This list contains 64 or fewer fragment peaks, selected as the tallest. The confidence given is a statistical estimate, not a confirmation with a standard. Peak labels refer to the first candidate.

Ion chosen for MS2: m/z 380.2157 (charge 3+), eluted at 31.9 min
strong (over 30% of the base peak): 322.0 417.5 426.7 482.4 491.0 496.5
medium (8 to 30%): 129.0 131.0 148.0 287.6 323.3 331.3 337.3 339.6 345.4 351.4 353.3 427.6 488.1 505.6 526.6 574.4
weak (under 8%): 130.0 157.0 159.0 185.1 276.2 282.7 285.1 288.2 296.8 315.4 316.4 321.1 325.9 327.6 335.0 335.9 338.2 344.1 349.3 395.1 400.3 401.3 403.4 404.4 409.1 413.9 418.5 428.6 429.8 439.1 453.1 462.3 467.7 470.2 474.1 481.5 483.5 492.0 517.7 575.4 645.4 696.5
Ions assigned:
ion	m/z
y1 +E	148.0
y2 +H	285.1
y4 +NA	470.2
y7^2 +LLR	426.7
y8^2 +K	491.0
y9^2 +A	526.6
y9^3	351.4
b2 +SA	159.0
b4 +KL	400.3
b9^2	496.5
b9^3	331.3
a2	131.0
Leading candidate: SAKLLRNAHE
Match probability: 0.99
Formula: C48H83N17O15
Intensity explained: 40%
Bond coverage: 7 of 9
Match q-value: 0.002
Species: Schizosaccharomyces pombe
Residues the ladder does not order: L5-R6, N7-A8

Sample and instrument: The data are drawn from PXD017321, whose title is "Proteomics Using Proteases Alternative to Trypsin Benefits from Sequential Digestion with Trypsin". Derived from Schizosaccharomyces pombe OY26. Spectra were acquired by CID fragmentation; the instrument was LTQ Orbitrap Elite. Expect fragment mass errors of up to 0.5 m/z.